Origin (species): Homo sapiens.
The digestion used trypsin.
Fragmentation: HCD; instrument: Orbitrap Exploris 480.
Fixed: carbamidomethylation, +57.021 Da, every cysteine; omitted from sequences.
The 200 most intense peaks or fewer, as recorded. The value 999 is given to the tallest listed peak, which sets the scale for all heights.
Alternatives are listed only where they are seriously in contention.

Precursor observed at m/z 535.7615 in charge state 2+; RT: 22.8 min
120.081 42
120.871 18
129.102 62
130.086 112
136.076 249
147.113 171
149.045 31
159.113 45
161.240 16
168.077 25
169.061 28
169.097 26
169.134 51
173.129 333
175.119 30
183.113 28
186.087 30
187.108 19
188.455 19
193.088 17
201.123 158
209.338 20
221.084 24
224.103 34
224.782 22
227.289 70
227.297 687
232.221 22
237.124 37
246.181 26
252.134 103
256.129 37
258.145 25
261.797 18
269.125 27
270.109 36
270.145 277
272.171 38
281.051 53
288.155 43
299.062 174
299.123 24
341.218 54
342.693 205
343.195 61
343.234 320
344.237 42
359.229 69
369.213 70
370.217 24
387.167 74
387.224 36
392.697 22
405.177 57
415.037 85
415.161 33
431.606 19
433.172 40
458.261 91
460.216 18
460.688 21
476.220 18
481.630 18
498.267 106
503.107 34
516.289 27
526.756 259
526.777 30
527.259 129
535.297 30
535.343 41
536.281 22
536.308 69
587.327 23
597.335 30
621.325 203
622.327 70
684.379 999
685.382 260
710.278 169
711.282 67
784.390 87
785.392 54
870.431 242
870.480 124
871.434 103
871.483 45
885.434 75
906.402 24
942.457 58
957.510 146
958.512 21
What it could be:
  QGTYYDPVK 99%
Modified residues: none
Molecular formula: C49H71N11O16
Intensity explained: 30%
Bonds covered: 8 of 8
Source protein: Latent-transforming growth factor beta-binding protein 1 (LTBP1, Q14766)
Location: 1454-1462
Order not fixed by the main ion series: none
Fragment ions: y1-H2O (129.102) | y1-NH3 (130.086) | immonium Y (136.076) | y1 (147.113) | b2-H2O (168.077) | b2-NH3 (169.061) | b2 (186.087) | y2 (246.181) | b3-H2O (269.125) | b3-NH3 (270.109) | y3 (343.234) | y3+i (344.237) | y6²⁺ (392.697) | b4-NH3 (433.172) | y4 (458.261) | p-H2O²⁺ (526.756) | p-H2O²⁺+i (527.259) | y5 (621.325) | y5+i (622.327) | b6-H2O (710.278) | b6-H2O+i (711.282) | y6 (784.390) | y6+i (785.392) | y7 (885.434) | b8-H2O (906.402) | y8 (942.457)